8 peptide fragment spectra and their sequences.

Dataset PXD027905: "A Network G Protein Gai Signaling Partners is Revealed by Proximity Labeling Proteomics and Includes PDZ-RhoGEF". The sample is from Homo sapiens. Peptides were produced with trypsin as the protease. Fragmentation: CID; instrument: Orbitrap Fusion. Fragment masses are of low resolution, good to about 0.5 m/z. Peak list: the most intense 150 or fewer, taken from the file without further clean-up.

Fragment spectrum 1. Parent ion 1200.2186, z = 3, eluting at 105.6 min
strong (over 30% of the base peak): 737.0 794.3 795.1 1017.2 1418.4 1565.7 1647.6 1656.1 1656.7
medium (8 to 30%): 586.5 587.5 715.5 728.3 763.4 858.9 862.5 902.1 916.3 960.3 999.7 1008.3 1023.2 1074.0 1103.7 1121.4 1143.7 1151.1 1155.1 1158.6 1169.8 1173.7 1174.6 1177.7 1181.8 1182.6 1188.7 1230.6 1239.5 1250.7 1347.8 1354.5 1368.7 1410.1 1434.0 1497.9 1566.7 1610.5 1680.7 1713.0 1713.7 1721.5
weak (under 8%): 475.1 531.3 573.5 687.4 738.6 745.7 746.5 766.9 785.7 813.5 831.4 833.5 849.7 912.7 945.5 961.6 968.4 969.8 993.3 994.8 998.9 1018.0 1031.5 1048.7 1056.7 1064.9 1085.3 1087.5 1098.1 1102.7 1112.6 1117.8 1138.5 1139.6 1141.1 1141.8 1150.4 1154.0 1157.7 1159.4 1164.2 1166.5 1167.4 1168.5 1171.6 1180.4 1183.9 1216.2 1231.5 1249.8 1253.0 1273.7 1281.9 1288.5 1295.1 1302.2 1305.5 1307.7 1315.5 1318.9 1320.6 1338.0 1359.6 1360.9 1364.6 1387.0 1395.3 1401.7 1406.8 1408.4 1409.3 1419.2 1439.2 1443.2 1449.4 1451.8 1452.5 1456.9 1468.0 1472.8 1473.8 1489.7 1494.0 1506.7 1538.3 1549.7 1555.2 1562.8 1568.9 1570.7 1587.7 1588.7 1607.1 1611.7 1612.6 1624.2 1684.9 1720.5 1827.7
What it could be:
* [TMT6plex]-NNQETK[TMT6plex]PSDDENSDNSNEC[Carbamidomethyl]VVC[Carbamidomethyl]LSDLR selected as M+1 (prob. 90%)
Monoisotopic mass: 3596.6361 Da
Cleavages seen: 15 of 26
Precursor neutral mass: 3597.634 Da (M+1 peak)
Peak annotations:
| m/z | ion |
|---|---|
| 763.4 | y6+ |
| 862.5 | y7+ |
| 1250.7 | y10+ |
| 1364.6 | y11+ |
| 1451.8 | y12+ |
| 1565.7 | y13+ |
| 1680.7 | y14+ |
| 715.5 | b4+ |
| 1173.7 | b6+ |
| 587.5 | b6++ |
| 1472.8 | b9+ |
| 737.0 | b9++ |
| 1587.7 | b10+ |
| 794.3 | b10++ |
| 858.9 | b11++ |
| 916.3 | b12++ |
| 1017.2 | b14++ |
| 1074.0 | b15++ |
| 1239.5 | b18++ |
| 1368.7 | b20++ |
| 1418.4 | b21++ |
| 1656.1 | b25++ |
| 586.5 | b3+ or y5-NH3+ |
| 1121.4 | y19++ or y9+ |
| 1497.9 | y24-H2O++ or b22++ |
| 1473.8 | b9+ 13C |
| 1566.7 | y13+ 13C |
| 1588.7 | b10+ 13C |

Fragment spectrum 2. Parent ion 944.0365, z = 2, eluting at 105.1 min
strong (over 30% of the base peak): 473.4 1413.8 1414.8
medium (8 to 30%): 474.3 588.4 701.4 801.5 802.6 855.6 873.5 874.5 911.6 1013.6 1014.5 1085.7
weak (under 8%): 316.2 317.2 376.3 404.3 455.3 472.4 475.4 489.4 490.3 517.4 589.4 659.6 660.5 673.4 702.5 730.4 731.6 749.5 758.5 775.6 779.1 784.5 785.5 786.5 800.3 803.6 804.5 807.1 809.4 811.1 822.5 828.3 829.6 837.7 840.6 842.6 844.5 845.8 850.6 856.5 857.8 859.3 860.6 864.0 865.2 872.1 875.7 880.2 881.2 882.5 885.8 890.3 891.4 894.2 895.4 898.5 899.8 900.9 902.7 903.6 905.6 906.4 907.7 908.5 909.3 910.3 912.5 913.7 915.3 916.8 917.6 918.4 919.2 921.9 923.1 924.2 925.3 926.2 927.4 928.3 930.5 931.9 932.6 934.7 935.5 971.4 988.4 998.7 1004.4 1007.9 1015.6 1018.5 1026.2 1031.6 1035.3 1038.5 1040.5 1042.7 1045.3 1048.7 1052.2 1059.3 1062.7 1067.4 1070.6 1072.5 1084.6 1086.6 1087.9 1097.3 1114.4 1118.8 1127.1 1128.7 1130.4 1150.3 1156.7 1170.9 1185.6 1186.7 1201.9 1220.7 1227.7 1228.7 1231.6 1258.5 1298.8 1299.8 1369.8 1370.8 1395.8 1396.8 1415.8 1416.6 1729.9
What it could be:
* [TMT6plex]-SSIALTAPDAAADPK[TMT6plex] selected as M+1 (prob. 99%)
Monoisotopic mass: 1885.0562 Da
Cleavages seen: 8 of 14
Precursor neutral mass: 1886.058 Da (M+1 peak)
Peak annotations:
| m/z | ion |
|---|---|
| 473.4 | y2+ |
| 801.5 | y6+ |
| 1013.6 | y8+ |
| 1084.6 | y9+ |
| 1185.6 | y10+ |
| 1369.8 | y12+ |
| 517.4 | b3+ |
| 701.4 | b5+ |
| 802.6 | b6+ |
| 873.5 | b7+ |
| 1085.7 | b9+ |
| 1156.7 | b10+ |
| 1227.7 | b11+ |
| 1413.8 | b13+ |
| 455.3 | y2-H2O+ |
| 898.5 | y7-H2O+ |
| 855.6 | b7-H2O+ |
| 588.4 | y3+ or b4+ |
| 934.7 | prec-H2O++ |
| 474.3 | y2+ 13C |
| 702.5 | b5+ 13C |
| 803.6 | b6+ 13C |
| 856.5 | b7-H2O+ 13C |
| 874.5 | b7+ 13C |
| 1014.5 | y8+ 13C |
| 1086.6 | b9+ 13C |
| 1186.7 | y10+ 13C |
| 1228.7 | b11+ 13C |
| 1370.8 | y12+ 13C |
| 1414.8 | b13+ 13C |

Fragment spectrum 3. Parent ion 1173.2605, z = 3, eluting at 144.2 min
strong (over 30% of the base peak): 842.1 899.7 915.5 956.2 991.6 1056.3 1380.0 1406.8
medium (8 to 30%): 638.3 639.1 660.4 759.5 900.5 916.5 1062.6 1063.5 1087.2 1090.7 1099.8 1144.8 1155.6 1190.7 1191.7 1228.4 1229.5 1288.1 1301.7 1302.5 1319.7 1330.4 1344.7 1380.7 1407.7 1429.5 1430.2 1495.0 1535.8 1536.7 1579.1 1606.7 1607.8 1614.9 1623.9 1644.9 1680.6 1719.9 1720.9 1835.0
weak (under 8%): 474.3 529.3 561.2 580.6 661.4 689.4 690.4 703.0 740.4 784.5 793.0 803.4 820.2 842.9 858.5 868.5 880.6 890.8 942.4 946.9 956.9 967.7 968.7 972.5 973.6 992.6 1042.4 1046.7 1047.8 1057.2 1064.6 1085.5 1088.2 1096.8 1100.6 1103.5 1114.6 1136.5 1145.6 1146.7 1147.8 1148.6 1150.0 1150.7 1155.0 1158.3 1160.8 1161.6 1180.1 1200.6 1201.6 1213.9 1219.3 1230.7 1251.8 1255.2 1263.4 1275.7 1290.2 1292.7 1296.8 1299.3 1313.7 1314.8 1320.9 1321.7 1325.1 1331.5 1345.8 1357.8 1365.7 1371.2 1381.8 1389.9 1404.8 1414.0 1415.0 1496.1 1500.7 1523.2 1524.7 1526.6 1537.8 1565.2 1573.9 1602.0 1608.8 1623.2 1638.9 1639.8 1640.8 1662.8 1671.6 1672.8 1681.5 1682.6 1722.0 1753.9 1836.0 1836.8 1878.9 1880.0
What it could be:
* [TMT6plex]-MLSELK[TMT6plex]DEYDDLAESEQFGVVMGTVPR selected as M+1 (prob. 99%)
Monoisotopic mass: 3515.7570 Da
Cleavages seen: 21 of 26
Precursor neutral mass: 3516.760 Da (M+1 peak)
Peak annotations:
| m/z | ion |
|---|---|
| 529.3 | y5+ |
| 660.4 | y6+ |
| 759.5 | y7+ |
| 858.5 | y8+ |
| 915.5 | y9+ |
| 1062.6 | y10+ |
| 1190.7 | y11+ |
| 1319.7 | y12+ |
| 1406.8 | y13+ |
| 1535.8 | y14+ |
| 1606.7 | y15+ |
| 1719.9 | y16+ |
| 1835.0 | y17+ |
| 1357.8 | y22++ |
| 1579.1 | y26++ |
| 474.3 | b2+ |
| 690.4 | b4+ |
| 1160.8 | b6+ |
| 1275.7 | b7+ |
| 638.3 | b7++ |
| 1404.8 | b8+ |
| 842.1 | b10++ |
| 899.7 | b11++ |
| 956.2 | b12++ |
| 991.6 | b13++ |
| 1056.3 | b14++ |
| 1099.8 | b15++ |
| 1228.4 | b17++ |
| 1330.4 | b19++ |
| 1380.0 | b20++ |
| 1429.5 | b21++ |
| 1495.0 | b22++ |
| 1573.9 | b24++ |
| 1090.7 | b15-H2O++ |
| 1301.7 | b18++ or y12-H2O+ |
| 661.4 | y6+ 13C |
| 916.5 | y9+ 13C |
| 1063.5 | y10+ 13C |
| 1191.7 | y11+ 13C |
| 1320.9 | y12+ 13C |
| 1407.7 | y13+ 13C |
| 1536.7 | y14+ 13C |
| 1607.8 | y15+ 13C |
| 1720.9 | y16+ 13C |
| 1836.0 | y17+ 13C |

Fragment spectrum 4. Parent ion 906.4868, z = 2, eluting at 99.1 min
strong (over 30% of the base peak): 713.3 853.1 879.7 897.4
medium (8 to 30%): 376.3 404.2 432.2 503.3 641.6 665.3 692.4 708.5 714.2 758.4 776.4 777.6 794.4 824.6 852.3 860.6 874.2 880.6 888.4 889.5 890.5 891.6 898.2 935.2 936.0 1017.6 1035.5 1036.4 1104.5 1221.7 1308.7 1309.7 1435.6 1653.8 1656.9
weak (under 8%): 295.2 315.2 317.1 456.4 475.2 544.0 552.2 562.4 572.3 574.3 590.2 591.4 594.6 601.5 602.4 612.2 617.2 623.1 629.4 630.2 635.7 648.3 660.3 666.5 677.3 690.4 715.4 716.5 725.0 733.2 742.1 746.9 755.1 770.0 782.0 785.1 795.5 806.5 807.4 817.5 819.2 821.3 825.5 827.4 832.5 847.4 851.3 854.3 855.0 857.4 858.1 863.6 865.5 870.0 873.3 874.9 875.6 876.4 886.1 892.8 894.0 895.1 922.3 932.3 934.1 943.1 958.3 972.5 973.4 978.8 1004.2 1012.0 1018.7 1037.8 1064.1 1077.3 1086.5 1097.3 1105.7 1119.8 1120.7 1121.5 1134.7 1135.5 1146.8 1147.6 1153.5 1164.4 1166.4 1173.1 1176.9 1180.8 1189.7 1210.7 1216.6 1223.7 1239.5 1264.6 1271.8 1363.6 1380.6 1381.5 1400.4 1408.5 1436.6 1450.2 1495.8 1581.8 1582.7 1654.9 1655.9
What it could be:
* [TMT6plex]-SSVSSVLQEC[Carbamidomethyl]EK[TMT6plex] selected as M+1 (prob. 99%)
Monoisotopic mass: 1809.9548 Da
Cleavages seen: 9 of 11
Precursor neutral mass: 1810.959 Da (M+1 peak)
Peak annotations:
| m/z | ion |
|---|---|
| 376.3 | y1+ |
| 665.3 | y3+ |
| 794.4 | y4+ |
| 1035.5 | y6+ |
| 1134.7 | y7+ |
| 1221.7 | y8+ |
| 1308.7 | y9+ |
| 404.2 | b2+ |
| 503.3 | b3+ |
| 677.3 | b5+ |
| 776.4 | b6+ |
| 889.5 | b7+ |
| 1017.6 | b8+ |
| 1435.6 | b11+ |
| 572.3 | b4-H2O+ |
| 758.4 | b6-H2O+ |
| 475.2 | a3+ |
| 562.4 | a4+ |
| 897.4 | prec-H2O++ |
| 795.5 | y4+ 13C |
| 890.5 | b7+ 13C |
| 1018.7 | b8+ 13C |
| 1036.4 | y6+ 13C |
| 1135.5 | y7+ 13C |
| 1309.7 | y9+ 13C |
| 1436.6 | b11+ 13C |

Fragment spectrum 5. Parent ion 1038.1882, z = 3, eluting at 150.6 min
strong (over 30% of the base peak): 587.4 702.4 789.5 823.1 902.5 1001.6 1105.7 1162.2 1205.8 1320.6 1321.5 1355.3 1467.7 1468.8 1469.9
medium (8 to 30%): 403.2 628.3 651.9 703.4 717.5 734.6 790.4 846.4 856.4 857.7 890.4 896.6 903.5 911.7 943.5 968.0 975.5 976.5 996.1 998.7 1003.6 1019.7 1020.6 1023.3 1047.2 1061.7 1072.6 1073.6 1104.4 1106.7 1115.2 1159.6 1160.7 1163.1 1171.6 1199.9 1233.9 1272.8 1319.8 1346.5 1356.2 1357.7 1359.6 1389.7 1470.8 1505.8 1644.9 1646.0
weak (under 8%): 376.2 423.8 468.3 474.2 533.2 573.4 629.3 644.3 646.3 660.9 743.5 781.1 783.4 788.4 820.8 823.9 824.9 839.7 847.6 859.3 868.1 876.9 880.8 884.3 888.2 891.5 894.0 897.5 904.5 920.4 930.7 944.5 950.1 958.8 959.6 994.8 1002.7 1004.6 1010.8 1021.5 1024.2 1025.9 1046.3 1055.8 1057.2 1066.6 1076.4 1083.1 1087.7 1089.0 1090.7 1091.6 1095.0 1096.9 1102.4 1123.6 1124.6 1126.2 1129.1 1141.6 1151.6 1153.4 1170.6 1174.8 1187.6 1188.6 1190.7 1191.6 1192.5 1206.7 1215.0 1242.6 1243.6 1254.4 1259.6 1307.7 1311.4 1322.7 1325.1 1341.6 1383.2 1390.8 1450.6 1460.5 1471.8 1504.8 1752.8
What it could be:
* [TMT6plex]-DSTLAEEESEFPSTSISAVLSDLADLR selected as M+1 (prob. 99%)
Monoisotopic mass: 3110.5346 Da
Cleavages seen: 19 of 26
Precursor neutral mass: 3111.543 Da (M+1 peak)
Peak annotations:
| m/z | ion |
|---|---|
| 403.2 | y3+ |
| 474.2 | y4+ |
| 587.4 | y5+ |
| 702.4 | y6+ |
| 789.5 | y7+ |
| 902.5 | y8+ |
| 1001.6 | y9+ |
| 1072.6 | y10+ |
| 1159.6 | y11+ |
| 1272.8 | y12+ |
| 1644.9 | y16+ |
| 823.1 | y16++ |
| 896.6 | y17++ |
| 1233.9 | y23++ |
| 533.2 | b3+ |
| 717.5 | b5+ |
| 846.4 | b6+ |
| 975.5 | b7+ |
| 1104.4 | b8+ |
| 1320.6 | b10+ |
| 1467.7 | b11+ |
| 1752.8 | b14+ |
| 920.4 | b15++ |
| 1020.6 | b17++ |
| 1105.7 | b19++ |
| 1162.2 | b20++ |
| 1205.8 | b21++ |
| 1319.8 | b23++ |
| 1355.3 | b24++ |
| 628.3 | b4-H2O+ |
| 968.0 | b16-H2O++ |
| 1047.2 | b18-H2O++ |
| 629.3 | b4-H2O+ 13C |
| 703.4 | y6+ 13C |
| 790.4 | y7+ 13C |
| 847.6 | b6+ 13C |
| 903.5 | y8+ 13C |
| 1002.7 | y9+ 13C |
| 1073.6 | y10+ 13C |
| 1160.7 | y11+ 13C |
| 1321.5 | b10+ 13C |
| 1468.8 | b11+ 13C |
| 1646.0 | y16+ 13C |

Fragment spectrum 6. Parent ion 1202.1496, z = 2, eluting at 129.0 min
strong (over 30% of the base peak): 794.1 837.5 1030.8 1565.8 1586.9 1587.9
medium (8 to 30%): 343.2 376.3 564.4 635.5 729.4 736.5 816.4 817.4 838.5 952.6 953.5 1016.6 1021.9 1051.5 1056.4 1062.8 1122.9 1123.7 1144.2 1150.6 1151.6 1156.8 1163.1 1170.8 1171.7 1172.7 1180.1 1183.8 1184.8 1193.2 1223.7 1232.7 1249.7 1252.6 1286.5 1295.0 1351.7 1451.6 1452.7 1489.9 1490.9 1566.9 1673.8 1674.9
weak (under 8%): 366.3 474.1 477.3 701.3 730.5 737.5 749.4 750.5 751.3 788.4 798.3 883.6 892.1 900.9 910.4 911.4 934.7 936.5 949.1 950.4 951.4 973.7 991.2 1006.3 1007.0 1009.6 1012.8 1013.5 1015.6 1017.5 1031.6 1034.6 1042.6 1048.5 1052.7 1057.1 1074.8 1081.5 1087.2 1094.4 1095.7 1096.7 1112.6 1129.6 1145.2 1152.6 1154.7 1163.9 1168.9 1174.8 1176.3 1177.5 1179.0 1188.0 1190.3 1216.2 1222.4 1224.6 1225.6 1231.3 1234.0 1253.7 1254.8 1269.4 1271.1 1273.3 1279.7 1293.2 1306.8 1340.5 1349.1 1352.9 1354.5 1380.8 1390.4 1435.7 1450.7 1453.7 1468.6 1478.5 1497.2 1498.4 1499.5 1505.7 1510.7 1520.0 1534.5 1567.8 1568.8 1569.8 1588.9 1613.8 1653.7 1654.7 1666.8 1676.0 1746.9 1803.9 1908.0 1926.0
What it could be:
* [TMT6plex]-IPC[Carbamidomethyl]ESPPLEVVDTTASTK[TMT6plex] selected as M+1 (prob. 99%)
Monoisotopic mass: 2401.2816 Da
Cleavages seen: 14 of 17
Precursor neutral mass: 2402.285 Da (M+1 peak)
Peak annotations:
| m/z | ion |
|---|---|
| 376.3 | y1+ |
| 477.3 | y2+ |
| 564.4 | y3+ |
| 635.5 | y4+ |
| 736.5 | y5+ |
| 837.5 | y6+ |
| 952.6 | y7+ |
| 1051.5 | y8+ |
| 1150.6 | y9+ |
| 1279.7 | y10+ |
| 1489.9 | y12+ |
| 1586.9 | y13+ |
| 794.1 | y13++ |
| 1673.8 | y14+ |
| 1030.8 | y17++ |
| 343.2 | b1+ |
| 729.4 | b4+ |
| 816.4 | b5+ |
| 1252.6 | b9+ |
| 1351.7 | b10+ |
| 1450.7 | b11+ |
| 1565.8 | b12+ |
| 1666.8 | b13+ |
| 1926.0 | b16+ |
| 1034.6 | y8-NH3+ |
| 1569.8 | y13-NH3+ |
| 1908.0 | b16-H2O+ |
| 701.3 | a4+ |
| 788.4 | a5+ |
| 730.5 | b4+ 13C |
| 737.5 | y5+ 13C |
| 817.4 | b5+ 13C |
| 838.5 | y6+ 13C |
| 953.5 | y7+ 13C |
| 1052.7 | y8+ 13C |
| 1151.6 | y9+ 13C |
| 1253.7 | b9+ 13C |
| 1352.9 | b10+ 13C |
| 1490.9 | y12+ 13C |
| 1566.9 | b12+ 13C |
| 1587.9 | y13+ 13C |
| 1674.9 | y14+ 13C |

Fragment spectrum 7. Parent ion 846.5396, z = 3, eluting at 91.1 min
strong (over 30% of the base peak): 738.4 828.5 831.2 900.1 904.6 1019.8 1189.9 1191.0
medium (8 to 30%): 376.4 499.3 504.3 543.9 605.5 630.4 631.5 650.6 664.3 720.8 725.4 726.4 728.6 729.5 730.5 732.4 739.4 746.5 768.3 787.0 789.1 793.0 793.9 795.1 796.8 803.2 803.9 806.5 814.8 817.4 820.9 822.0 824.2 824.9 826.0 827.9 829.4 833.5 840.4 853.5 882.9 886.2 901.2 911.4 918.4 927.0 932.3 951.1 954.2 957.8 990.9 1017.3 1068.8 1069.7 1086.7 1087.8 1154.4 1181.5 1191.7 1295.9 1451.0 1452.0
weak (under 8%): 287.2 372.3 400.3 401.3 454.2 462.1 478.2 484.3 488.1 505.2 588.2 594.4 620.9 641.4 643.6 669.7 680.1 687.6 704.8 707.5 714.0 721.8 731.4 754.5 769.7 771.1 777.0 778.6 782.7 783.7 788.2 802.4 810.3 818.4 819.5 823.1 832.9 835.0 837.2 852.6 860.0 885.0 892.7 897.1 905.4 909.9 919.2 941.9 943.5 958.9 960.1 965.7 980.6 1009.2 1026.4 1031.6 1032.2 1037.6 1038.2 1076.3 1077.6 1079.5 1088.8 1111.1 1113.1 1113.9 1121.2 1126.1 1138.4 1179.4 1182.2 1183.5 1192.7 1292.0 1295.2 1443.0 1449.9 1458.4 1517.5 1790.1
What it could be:
* [TMT6plex]-GLVMVK[TMT6plex]PGSIK[TMT6plex]PHQK[TMT6plex] selected as M+2 (prob. 90%)
Monoisotopic mass: 2534.5906 Da
Cleavages seen: 12 of 14
Precursor neutral mass: 2536.597 Da (M+2 peak)
Peak annotations:
| m/z | ion |
|---|---|
| 376.4 | y1+ |
| 504.3 | y2+ |
| 641.4 | y3+ |
| 738.4 | y4+ |
| 1295.9 | y7+ |
| 1449.9 | y9+ |
| 725.4 | y9++ |
| 1068.8 | y13++ |
| 287.2 | b1+ |
| 400.3 | b2+ |
| 499.3 | b3+ |
| 630.4 | b4+ |
| 729.5 | b5+ |
| 1086.7 | b6+ |
| 543.9 | b6++ |
| 620.9 | b8++ |
| 664.3 | b9++ |
| 1191.7 | y6-NH3+ |
| 372.3 | a2+ |
| 720.8 | b10++ or b14+++ |
| 505.2 | y2+ 13C |
| 1087.8 | b6+ 13C |
| 1192.7 | y6-NH3+ 13C |

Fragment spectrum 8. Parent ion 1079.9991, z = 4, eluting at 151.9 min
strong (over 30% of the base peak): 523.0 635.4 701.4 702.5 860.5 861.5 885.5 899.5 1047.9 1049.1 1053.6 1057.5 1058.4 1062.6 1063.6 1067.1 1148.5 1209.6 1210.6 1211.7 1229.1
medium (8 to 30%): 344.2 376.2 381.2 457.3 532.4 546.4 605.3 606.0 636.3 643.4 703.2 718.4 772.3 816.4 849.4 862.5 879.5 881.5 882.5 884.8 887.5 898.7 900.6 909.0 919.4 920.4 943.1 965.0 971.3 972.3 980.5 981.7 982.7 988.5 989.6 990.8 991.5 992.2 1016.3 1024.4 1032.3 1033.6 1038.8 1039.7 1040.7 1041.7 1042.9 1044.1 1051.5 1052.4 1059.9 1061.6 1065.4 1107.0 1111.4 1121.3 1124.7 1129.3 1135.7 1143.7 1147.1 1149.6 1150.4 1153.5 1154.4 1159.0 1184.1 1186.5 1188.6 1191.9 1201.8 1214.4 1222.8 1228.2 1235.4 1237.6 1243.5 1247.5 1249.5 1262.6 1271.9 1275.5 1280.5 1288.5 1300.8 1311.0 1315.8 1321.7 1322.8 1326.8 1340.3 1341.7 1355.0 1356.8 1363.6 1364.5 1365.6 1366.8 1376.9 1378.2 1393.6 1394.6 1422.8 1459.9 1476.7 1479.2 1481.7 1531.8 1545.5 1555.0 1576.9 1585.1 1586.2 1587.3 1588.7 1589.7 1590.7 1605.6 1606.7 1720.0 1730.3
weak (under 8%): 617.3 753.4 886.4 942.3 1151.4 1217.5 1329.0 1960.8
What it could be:
* [TMT6plex]-NLPFPTYFPDGDEEELPEDLYDENVC[Carbamidomethyl]QPGAPSITFA selected as M+1 (prob. 85%)
* other (prob. 15%)
Monoisotopic mass: 4314.9670 Da
Cleavages seen: 12 of 35
Precursor neutral mass: 4315.967 Da (M+1 peak)
Peak annotations:
| m/z | ion |
|---|---|
| 635.4 | y6+ |
| 860.5 | y9+ |
| 988.5 | y10+ |
| 1148.5 | y11+ |
| 1247.5 | y12+ |
| 1605.6 | y15+ |
| 344.2 | b1+ |
| 457.3 | b2+ |
| 701.4 | b4+ |
| 899.5 | b6+ |
| 1062.6 | b7+ |
| 1209.6 | b8+ |
| 617.3 | y6-H2O+ |
| 1588.7 | y15-NH3+ |
| 881.5 | b6-H2O+ |
| 636.3 | y6+ 13C |
| 702.5 | b4+ 13C |
| 861.5 | y9+ 13C |
| 900.6 | b6+ 13C |
| 989.6 | y10+ 13C |
| 1063.6 | b7+ 13C |
| 1149.6 | y11+ 13C |
| 1210.6 | b8+ 13C |
| 1589.7 | y15-NH3+ 13C |
| 1606.7 | y15+ 13C |